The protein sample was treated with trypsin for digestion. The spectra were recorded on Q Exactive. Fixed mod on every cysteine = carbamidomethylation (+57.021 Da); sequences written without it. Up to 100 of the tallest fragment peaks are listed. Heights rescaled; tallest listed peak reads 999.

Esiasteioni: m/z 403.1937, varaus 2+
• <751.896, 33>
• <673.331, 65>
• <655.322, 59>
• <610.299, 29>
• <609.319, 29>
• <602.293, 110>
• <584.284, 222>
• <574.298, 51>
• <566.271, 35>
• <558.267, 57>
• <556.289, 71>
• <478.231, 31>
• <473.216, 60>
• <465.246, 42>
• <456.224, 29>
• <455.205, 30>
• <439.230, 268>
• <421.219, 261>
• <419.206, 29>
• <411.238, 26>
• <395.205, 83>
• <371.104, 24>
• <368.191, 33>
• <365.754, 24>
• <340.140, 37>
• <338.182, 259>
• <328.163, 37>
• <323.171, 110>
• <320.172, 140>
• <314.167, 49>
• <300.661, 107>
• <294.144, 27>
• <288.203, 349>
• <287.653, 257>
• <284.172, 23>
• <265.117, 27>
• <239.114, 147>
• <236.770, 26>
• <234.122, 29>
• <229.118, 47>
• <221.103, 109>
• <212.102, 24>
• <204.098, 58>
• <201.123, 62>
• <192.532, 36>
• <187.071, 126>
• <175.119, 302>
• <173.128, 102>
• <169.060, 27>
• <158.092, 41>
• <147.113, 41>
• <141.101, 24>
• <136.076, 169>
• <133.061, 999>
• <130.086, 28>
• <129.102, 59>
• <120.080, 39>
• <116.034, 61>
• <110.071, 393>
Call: SLHTYAN
Estimated confidence: 0.98
Modified residues: none
Chemical formula: C35H52N10O12
Error: -4.7 ppm
Bond coverage: 5 of 6
Termini: one end was not made by the enzyme
Residues whose order the peaks leave open: S1-L2
Marked peaks: {"y1": 133.061, "imm. H": 110.071, "b4": 439.230, "b4-H2O": 421.219, "b3": 338.182, "b5-H2O": 584.284, "imm. Y": 136.076, "HT internal": 239.114, "b3-H2O": 320.172, "y2-NH3": 187.071, "b5": 602.293, "HT-H2O internal": 221.103, "a2": 173.128, "b6": 673.331, "b2": 201.123, "y1-NH3": 116.034, "HTYA internal": 473.216, "b6-H2O": 655.322, "y2": 204.098, "a5": 574.298, "b6-H2O^2": 328.163, "TY internal": 265.117, "a4": 411.238}